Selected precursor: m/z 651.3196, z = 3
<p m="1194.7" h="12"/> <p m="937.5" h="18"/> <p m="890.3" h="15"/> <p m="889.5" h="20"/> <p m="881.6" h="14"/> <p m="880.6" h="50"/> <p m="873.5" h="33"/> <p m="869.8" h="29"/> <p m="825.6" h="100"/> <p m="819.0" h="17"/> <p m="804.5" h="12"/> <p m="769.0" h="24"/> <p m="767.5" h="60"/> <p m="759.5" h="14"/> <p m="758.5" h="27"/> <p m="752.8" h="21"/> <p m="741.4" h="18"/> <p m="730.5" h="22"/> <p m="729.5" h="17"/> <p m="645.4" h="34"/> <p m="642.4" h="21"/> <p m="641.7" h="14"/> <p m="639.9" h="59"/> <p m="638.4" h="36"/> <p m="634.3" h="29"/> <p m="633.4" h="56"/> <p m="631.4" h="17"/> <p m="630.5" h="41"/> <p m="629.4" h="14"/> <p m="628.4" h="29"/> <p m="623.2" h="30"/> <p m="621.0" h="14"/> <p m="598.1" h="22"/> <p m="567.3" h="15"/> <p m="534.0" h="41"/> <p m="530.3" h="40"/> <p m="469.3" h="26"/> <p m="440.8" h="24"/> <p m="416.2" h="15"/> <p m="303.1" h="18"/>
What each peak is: [(303.1, "y2"), (416.2, "y3"), (530.3, "y4"), (645.4, "y5"), (758.5, "y6"), (567.3, "b5"), (638.4, "b6"), (767.5, "b7"), (880.6, "b8"), (440.8, "b8^2"), (937.5, "b9"), (469.3, "b9^2"), (534.0, "b10^2"), (1194.7, "b11"), (598.1, "b11^2"), (769.0, "b14^2"), (825.6, "b15^2"), (889.5, "b16^2"), (628.4, "y5-NH3"), (741.4, "y6-NH3"), (629.4, "y5-NH3 M+1"), (759.5, "y6 M+1"), (881.6, "b8 M+1")]
Best match: [+57.0215]-HADSVAELGEQIDNLQR (60%); or H[+57.0215]ADSVAELGEQIDNLQR (10%)
Precursor neutral mass: 1950.937 Da

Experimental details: Sample species: Mus musculus. Enzyme: trypsin. Data were collected with CID fragmentation on LTQ Orbitrap Elite. The fragment scans are low resolution (about ±0.5 m/z).